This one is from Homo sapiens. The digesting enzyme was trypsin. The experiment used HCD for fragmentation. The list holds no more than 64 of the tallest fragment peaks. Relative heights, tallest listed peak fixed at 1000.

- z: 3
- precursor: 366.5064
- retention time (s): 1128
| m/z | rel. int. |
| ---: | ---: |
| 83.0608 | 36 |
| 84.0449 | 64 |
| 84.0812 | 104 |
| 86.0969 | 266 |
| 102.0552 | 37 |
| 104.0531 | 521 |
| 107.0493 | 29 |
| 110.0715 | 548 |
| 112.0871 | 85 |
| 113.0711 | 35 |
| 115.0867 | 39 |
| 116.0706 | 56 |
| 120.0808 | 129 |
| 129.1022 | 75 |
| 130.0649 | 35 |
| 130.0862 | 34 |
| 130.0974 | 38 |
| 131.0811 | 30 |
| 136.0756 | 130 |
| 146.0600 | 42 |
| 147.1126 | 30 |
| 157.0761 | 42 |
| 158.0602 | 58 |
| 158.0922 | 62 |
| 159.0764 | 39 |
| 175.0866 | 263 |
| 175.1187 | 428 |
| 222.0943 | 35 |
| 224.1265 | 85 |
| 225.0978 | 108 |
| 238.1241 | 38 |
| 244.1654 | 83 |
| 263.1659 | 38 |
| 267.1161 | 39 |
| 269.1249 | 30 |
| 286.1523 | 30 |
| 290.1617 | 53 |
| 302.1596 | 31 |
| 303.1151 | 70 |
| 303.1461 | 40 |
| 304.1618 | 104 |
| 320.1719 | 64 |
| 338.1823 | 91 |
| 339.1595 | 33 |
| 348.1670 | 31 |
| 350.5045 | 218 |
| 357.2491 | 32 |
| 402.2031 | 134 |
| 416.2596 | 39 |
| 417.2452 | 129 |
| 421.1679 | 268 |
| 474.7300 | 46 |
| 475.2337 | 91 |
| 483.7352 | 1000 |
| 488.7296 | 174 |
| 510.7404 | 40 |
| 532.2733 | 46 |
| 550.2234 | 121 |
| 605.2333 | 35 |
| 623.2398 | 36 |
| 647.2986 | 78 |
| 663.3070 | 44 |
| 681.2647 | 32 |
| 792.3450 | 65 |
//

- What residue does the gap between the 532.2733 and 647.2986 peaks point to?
  With a residue mass of 115.0269, aspartate (D) matches the gap of 115.0253.

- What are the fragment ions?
  175.1187 y1 +R; 304.1618 y2 +E; 417.2452 y3 +L; 532.2733 y4 +D; 647.2986 y5 +D; 402.2031 y6^2 +R; 483.7352 y7^2 +Y; 681.2647 b5; 158.0922 y1-17; 286.1523 y2-18; 474.7300 y7-18^2; 267.1161 a2; 320.1719 int. YR; 550.2234 int. YRDD; 84.0449 immonium E-18; 86.0969 immonium L/I; 102.0552 immonium E; 104.0531 immonium M; 112.0871 immonium R-17; 136.0756 immonium Y

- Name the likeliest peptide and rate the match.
  MYRDDLER
Posterior probability: 0.99